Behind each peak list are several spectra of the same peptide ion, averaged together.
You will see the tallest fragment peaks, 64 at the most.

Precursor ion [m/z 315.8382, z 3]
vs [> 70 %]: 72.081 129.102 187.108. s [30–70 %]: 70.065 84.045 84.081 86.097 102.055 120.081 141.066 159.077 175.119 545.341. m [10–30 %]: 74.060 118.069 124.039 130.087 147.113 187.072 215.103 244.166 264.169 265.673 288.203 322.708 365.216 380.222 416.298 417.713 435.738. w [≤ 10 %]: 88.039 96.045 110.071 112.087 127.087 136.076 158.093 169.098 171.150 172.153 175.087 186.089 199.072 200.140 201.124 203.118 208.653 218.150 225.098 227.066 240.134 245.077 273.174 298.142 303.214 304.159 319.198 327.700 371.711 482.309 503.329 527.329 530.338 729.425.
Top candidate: GEDVEKLR (prob. 0.99)
Modified residues: none
Calculated mass: 944.4927 Da
Share of listed intensity explained: 59%
Protein match: Small ribosomal subunit protein uS3 (rpsC, P0A7V3)
Taxon: Escherichia coli
Stretches of unproven order: G1-E2
Interpreted peaks:
175.119	y1
288.203	y2
416.298	y3
208.653	y3++
545.341	y4
273.174	y4++
322.708	y5++
380.222	y6++
187.072	b2
158.093	y1-NH3
200.140	y3-NH3++
527.329	y4-H2O
264.169	y4-H2O++
371.711	y6-NH3++
435.738	y7-H2O++
159.077	a2
187.108	DV-CO internal
215.103	DV internal
227.066	ED-H2O internal
245.077	ED internal
72.081	immonium V
84.045	immonium E-H2O
84.081	immonium K-NH3
86.097	immonium L/I
88.039	immonium D
102.055	immonium E
112.087	immonium R-NH3

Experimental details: The sample was sourced from Escherichia coli. Fragment ions were generated by HCD.